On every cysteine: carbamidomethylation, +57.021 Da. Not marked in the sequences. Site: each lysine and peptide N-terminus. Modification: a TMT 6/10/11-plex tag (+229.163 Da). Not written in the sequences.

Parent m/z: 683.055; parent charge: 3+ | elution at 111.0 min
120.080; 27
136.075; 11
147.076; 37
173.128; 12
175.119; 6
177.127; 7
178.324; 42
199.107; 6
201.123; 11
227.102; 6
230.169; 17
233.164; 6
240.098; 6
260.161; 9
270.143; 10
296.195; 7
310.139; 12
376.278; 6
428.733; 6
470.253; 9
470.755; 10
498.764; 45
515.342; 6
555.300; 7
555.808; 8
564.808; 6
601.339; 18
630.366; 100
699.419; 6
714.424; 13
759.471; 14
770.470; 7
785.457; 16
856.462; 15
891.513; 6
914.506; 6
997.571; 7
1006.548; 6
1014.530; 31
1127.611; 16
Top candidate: ATLDPETGLLFLSLSLQ (0.90)
Elemental formula: C91[13C]4H156N19[15N]O29
Intensity explained: 49%
Bond coverage: 7 of 16
Taxon: Homo sapiens
Precursor neutral mass: 2046.143 Da
Fragment ions: 120.08 [immonium F], 147.08 [y1], 173.13 [internal LS-CO], 199.11 [internal PE-CO], 201.12 [internal LS], 227.10 [internal PE], 230.17 [intact tag], 260.16 [y2], 515.34 [b3], 630.37 [b4], 856.46 [b6], 1014.53 [b8], 1127.61 [b9]
Likely also present: EIEIAEQDMSALISLR, charge 3, m/z 683.03; its peaks: 175.12 [y1], 601.34 [b3], 714.42 [b4], 759.47 [y7], 785.46 [b5], 914.51 [b6]

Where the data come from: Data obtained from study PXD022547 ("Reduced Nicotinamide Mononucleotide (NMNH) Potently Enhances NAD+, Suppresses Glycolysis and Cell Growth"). Organism: Homo sapiens. Sample details: material: cultured cells. The protease here was trypsin. Instrument: Orbitrap Fusion Lumos; fragmentation: HCD.